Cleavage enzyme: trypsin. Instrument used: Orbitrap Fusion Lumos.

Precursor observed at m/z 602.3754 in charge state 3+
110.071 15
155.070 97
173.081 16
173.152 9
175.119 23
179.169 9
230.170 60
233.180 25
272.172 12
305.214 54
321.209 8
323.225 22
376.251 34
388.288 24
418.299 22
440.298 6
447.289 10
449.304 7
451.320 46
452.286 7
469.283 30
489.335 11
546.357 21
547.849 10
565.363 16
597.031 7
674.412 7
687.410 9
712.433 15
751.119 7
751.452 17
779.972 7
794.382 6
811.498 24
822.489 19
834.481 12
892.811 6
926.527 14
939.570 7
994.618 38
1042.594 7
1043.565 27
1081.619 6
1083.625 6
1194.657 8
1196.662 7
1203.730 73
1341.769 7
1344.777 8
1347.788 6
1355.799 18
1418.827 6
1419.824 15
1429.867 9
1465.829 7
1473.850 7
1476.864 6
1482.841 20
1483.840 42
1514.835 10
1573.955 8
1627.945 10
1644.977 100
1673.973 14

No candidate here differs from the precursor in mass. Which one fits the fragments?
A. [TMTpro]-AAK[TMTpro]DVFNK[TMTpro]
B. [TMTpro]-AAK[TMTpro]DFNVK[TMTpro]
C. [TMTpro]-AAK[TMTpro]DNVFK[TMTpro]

Answer: A, [TMTpro]-AAK[TMTpro]DVFNK[TMTpro].

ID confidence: 99%
Ion assignments:
305.214  tag ion
376.251  b1
440.298  b3(2+)
447.289  b2
451.320  y1
565.363  y2
712.433  y3
811.498  y4
926.527  y5
994.618  b4
1429.867  y7